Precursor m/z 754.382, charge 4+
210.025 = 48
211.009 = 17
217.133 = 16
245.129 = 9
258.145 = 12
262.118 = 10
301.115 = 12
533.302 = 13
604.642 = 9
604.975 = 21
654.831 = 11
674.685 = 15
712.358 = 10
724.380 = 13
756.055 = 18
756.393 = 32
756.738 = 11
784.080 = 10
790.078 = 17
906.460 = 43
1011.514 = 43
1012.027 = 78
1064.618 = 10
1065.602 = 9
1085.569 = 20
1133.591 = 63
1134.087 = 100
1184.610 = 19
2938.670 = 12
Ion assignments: y9 = 1064.618, y11 2+ = 654.831, y12 2+ = 712.358, y15 2+ = 906.460, y15 3+ = 604.642, y17 2+ = 1011.514, y17 3+ = 674.685, y19 2+ = 1133.591, y19 3+ = 756.055, b3 = 258.145, internal GEN = 301.115, y19 3+ iso1 = 756.393, y19 2+ iso1 = 1134.087
Top candidate: SLGENFTPFPLPKYDEDFGYGPVRLR
ID confidence: good, 90%
Modifications: none
Calculated mass: 3013.4974 Da
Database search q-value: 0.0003

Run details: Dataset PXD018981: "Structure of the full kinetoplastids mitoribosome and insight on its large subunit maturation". The study's record names Leishmania tarentolae and Trypanosoma cruzi cruzi. Digestion: trypsin. Acquired on Q Exactive.